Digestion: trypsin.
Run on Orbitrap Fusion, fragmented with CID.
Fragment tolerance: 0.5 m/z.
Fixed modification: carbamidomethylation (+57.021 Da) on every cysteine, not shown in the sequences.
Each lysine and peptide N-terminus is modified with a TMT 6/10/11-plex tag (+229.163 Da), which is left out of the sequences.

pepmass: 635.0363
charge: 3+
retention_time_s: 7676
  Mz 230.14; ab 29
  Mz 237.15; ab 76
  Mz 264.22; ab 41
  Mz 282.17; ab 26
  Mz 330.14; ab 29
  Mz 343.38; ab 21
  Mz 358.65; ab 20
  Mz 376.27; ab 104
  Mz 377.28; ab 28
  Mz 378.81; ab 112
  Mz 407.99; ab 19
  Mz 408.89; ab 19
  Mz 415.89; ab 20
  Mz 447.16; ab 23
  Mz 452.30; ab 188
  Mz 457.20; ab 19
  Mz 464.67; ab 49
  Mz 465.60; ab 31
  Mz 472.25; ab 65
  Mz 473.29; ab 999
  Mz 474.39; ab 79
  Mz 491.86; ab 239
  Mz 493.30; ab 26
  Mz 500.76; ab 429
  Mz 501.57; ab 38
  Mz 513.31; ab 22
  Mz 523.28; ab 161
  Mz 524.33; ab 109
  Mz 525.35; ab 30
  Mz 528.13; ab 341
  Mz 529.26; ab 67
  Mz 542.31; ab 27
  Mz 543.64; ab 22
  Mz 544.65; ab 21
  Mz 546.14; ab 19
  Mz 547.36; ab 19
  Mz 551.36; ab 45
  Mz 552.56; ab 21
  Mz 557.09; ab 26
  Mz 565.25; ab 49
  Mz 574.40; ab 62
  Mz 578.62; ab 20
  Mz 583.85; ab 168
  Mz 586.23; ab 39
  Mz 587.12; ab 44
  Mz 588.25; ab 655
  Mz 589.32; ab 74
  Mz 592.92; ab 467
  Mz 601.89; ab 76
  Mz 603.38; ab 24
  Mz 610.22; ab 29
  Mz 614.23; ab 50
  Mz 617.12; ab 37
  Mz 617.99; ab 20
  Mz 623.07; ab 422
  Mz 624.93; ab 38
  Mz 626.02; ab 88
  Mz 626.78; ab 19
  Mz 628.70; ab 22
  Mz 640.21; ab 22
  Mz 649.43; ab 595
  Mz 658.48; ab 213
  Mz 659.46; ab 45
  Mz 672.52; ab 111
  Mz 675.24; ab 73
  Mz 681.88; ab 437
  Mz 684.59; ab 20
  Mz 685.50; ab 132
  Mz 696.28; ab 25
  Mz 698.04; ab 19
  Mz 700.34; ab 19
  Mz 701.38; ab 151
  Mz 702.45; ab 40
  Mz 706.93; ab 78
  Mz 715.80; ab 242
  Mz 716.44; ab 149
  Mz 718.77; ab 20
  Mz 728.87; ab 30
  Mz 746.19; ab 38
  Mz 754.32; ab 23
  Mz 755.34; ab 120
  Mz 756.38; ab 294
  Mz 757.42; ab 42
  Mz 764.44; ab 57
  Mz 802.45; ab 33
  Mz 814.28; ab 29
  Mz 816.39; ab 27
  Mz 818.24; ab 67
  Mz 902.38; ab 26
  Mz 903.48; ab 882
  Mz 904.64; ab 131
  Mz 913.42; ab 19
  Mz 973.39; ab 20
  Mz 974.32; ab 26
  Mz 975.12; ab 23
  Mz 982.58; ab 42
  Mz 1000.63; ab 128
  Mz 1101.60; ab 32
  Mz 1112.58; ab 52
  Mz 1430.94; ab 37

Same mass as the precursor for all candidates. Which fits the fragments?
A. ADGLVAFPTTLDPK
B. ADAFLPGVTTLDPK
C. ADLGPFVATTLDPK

Candidate A: ADGLVAFPTTLDPK. Matched b and y ions by option: 20 for A, 14 for B and 16 for C.

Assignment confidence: firm, 99%
Peak annotations: {"y2": 473.29, "y6 or b7": 903.48, "y3": 588.25, "b11-H2O²⁺": 649.43, "b10-H2O²⁺": 592.92, "y7²⁺ or b8²⁺": 500.76, "b6": 756.38, "y11²⁺ or b12²⁺": 715.80, "b8-H2O²⁺ or y7-H2O²⁺": 491.86, "b11²⁺": 658.48, "b7²⁺ or y6²⁺": 452.30, "y4": 701.38, "b5": 685.50, "y7 or b8": 1000.63, "b13-H2O²⁺": 755.34, "b6²⁺": 378.81, "y1": 376.27, "y2 iso1": 474.39, "y3 iso1": 589.32, "y8²⁺": 574.40, "b13²⁺": 764.44, "b9²⁺": 551.36, "b6 iso1": 757.42, "y4 iso1": 702.45, "b4": 586.23, "y5": 802.45, "b9": 1101.60, "y1 iso1": 377.28}